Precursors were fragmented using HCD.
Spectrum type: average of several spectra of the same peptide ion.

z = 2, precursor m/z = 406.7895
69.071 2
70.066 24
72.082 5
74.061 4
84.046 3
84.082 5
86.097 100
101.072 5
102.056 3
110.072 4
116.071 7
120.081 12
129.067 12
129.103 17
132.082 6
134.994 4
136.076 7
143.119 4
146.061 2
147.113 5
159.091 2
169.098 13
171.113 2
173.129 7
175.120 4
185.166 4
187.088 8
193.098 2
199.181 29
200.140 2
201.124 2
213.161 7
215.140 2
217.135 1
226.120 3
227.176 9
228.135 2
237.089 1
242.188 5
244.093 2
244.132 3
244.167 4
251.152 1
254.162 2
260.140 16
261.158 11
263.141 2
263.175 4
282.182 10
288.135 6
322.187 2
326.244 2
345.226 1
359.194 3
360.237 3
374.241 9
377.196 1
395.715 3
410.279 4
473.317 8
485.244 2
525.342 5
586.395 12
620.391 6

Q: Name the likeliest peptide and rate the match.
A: LLLIKGR [98%]

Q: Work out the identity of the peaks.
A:
m/z 84.082: immonium K-NH3
m/z 86.097: immonium L/I
m/z 175.120: y1
m/z 199.181: a2
m/z 227.176: b2
m/z 360.237: y3
m/z 473.317: y4

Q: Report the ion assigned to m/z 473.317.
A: m/z 473.317 is assigned as y4, that is, the last 4 residues (IKGR), charge 1+.